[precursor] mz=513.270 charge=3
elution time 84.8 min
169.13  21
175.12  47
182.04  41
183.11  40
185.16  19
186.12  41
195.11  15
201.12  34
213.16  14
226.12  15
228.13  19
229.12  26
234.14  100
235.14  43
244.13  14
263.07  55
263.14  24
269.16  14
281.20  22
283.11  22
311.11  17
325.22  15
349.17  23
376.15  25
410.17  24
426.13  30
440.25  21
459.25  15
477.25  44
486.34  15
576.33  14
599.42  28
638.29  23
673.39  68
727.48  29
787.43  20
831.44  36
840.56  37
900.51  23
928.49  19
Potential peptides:
  LDM[Oxidation]YVLNPVKDSK (99%)
Chemical formula: C68H112N16O22S
Theoretical neutral mass: 1536.7858 Da
Share of listed intensity explained: 40%
Cleavages seen: 8 of 12
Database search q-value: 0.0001
Protein's organism: Mus musculus
Observed mass: 1536.788 Da
Order not shown by the fragments: L1-D2, Y4-V5, V9-K10, S12-K13
Fragment matches: 201.12 [a2], 229.12 [b2], 234.14 [y2], 325.22 [PVK internal], 349.17 [y3], 376.15 [b3], 410.17 [M[Oxidation]YV internal], 426.13 [DM[Oxidation]Y internal], 440.25 [PVKD internal], 459.25 [y4-H2O], 576.33 [y5], 638.29 [b5], 673.39 [y6], 787.43 [y7], 900.51 [y8]

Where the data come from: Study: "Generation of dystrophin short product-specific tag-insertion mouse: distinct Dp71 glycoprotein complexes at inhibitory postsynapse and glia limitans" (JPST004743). The biological material was derived from Mus musculus. The protein sample was treated with trypsin for digestion. How were the spectra acquired? On Q Exactive, using HCD.